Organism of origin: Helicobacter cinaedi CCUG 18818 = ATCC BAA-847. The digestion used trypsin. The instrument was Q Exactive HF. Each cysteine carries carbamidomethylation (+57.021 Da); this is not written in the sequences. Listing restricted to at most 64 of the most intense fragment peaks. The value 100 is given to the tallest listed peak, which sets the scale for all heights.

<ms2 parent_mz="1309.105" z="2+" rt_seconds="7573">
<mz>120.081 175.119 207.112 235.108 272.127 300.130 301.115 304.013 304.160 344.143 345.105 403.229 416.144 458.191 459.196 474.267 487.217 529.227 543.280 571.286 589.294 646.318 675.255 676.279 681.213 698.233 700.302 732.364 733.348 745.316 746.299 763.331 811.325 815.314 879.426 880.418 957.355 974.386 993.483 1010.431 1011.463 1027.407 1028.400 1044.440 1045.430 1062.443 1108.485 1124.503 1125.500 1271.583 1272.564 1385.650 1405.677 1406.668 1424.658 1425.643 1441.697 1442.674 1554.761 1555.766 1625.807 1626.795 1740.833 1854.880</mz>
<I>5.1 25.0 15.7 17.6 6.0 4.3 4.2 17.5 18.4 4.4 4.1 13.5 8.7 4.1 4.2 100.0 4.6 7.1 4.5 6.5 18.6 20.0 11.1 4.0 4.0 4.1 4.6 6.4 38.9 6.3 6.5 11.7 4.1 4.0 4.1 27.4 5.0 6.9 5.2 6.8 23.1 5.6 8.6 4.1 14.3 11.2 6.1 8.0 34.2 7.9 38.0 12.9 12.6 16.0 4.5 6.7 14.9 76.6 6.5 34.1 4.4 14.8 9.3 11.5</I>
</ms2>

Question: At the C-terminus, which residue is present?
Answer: Arginine, i.e. R.

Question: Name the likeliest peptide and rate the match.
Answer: SFIDDNANNALGLFNMFSGN(deam)AVER
Conf.: near certain
Lower-ranked matches: -

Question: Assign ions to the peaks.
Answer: y1 (175.119), y2 (304.160), y3 (403.229), y4 (474.267), y5 (589.294), y6 (646.318), y7 (733.348), y8 (880.418), y9 (1011.463), y10 (1125.500), y11 (1272.564), y12 (1385.650), y13 (1442.674), y14 (1555.766), y15 (1626.795), y16 (1740.833), y17 (1854.880), b2 (235.108), b7 (763.331), b10 (1062.443), y5-H2O (571.286), y10-NH3 (1108.485), y13-H2O (1424.658), y13-NH3 (1425.643), b6-NH3 (675.255), b7-H2O (745.316), b7-NH3 (746.299), b9-NH3 (974.386), b10-H2O (1044.440), b10-NH3 (1045.430), a2 (207.112), int. NAN (300.130), int. DNA (301.115), int. IDD (344.143), int. DDN (345.105), int. DDNA (416.144), int. IDDN (458.191), immonium F (120.081)

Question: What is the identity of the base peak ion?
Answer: At m/z 474.267: y4, corresponding to the last 4 residues (AVER), charge 1+.

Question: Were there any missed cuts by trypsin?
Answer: None present.

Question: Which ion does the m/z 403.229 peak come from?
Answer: Peak at m/z 403.229, assigned y3: the last 3 residues (VER), charge 1+.

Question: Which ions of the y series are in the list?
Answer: y1, y2, y3, y4, y5, y6, y7, y8, y9, y10, y11, y12, y13, y14, y15, y16 and y17.